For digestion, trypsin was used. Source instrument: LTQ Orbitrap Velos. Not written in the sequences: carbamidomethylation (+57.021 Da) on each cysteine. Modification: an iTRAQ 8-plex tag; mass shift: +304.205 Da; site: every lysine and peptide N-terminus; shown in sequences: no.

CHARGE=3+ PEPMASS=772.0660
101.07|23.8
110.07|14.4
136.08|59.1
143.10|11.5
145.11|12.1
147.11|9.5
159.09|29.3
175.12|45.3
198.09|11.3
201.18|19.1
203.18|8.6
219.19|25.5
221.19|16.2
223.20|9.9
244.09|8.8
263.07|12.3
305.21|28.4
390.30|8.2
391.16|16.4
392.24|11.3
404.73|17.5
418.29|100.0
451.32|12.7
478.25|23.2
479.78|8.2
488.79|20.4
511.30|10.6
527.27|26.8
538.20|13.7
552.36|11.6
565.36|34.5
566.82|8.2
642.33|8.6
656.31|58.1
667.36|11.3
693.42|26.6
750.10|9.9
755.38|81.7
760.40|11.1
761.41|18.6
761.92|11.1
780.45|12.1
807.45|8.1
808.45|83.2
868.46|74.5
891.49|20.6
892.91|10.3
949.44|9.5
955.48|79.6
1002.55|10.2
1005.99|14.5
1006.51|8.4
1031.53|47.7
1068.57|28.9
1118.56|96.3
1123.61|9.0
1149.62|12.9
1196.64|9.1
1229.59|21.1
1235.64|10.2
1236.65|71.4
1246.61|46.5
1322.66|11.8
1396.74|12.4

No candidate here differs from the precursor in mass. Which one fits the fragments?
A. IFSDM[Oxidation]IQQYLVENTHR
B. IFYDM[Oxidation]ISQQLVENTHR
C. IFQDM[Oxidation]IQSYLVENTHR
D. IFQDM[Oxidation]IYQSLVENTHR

IFQDM[Oxidation]IQSYLVENTHR, labeled C. Compare the matched b and y ions: 8 for A, 7 for B, 15 for C and 13 for D.

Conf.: 0.99
Peaks accounted for:
ion	m/z
b1	418.29
y9	1118.56
b4	808.45
y6	755.38
b5	955.48
y7	868.46
imm Y	136.08
y5	656.31
y8	1031.53
y10	1246.61
y1	175.12
b2	565.36
b6	1068.57
y4	527.27
b3	693.42
imm Q	101.07
y10-NH3	1229.59
b5-CH4SO	891.49
FQD internal	391.16
imm H	110.07
DM[Oxidation] internal	263.07
b7	1196.64
QD internal	244.09
a1	390.30